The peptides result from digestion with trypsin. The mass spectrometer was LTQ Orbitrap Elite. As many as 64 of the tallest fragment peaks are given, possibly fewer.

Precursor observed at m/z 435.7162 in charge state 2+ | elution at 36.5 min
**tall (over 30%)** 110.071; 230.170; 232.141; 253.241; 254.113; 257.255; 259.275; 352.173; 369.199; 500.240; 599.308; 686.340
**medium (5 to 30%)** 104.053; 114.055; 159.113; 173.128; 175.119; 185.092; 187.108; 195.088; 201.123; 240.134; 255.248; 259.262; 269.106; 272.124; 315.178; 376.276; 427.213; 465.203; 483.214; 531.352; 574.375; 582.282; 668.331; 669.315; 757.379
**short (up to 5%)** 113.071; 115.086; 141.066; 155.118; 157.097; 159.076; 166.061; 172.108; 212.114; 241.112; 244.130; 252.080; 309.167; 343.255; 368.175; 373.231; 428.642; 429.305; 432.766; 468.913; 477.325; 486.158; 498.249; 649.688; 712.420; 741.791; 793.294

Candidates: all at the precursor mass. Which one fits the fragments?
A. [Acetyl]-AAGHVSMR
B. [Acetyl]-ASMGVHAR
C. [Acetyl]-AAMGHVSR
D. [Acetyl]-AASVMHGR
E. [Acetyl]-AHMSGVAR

D, peptide [Acetyl]-AASVMHGR. Per candidate, the matched b and y ions number 5 for A, 3 for B, 5 for C, 10 for D and 3 for E.

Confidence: 99%
Labelled peaks:
Imm-M: 104.053
Imm-H: 110.071
b_1: 114.055
int(AS-H2O): 141.066
a_2: 157.097
int(AS): 159.076
int(SV-CO): 159.113
y_1: 175.119
b_2: 185.092
int(SV): 187.108
int(HG): 195.088
y_2: 232.141
int(MH-CO): 241.112
a_3: 244.130
b_3-H2O: 254.113
int(MH): 269.106
b_3: 272.124
y_3-NH3: 352.173
int(VMH): 368.175
y_3: 369.199
y_4-NH3: 483.214
y_4: 500.240
y_5-NH3: 582.282
y_5: 599.308
y_6-H2O: 668.331
y_6-NH3: 669.315
y_6: 686.340
y_7: 757.379